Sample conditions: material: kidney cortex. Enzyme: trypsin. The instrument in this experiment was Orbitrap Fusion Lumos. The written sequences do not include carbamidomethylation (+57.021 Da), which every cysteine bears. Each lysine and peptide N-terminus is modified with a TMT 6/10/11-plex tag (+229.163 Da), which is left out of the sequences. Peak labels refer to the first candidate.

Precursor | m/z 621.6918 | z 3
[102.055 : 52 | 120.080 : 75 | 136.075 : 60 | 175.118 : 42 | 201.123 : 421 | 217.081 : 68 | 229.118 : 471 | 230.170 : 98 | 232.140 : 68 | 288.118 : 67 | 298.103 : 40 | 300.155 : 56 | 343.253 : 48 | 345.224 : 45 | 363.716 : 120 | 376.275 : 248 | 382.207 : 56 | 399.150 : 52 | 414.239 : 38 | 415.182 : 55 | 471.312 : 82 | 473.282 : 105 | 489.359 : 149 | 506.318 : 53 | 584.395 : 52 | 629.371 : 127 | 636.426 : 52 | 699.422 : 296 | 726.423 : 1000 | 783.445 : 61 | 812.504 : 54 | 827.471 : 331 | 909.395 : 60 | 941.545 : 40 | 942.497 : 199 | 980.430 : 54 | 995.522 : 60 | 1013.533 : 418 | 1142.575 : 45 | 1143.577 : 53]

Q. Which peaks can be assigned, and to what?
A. 102.055 is Imm-E, 120.080 is Imm-F, 230.170 is tag ion, 376.275 is y1, 471.312 is b3, 489.359 is y2, 584.395 is b4, 636.426 is y3, 699.422 is b5, 812.504 is b6, 941.545 is b7

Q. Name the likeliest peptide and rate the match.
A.
1. GLALDLEDGNFIK [0.99]

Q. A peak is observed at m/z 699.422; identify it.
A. m/z 699.422 is labelled b5, which refers to the first 5 residues (GLALD), charge 1+.

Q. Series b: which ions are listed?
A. b3, b4, b5, b6 and b7.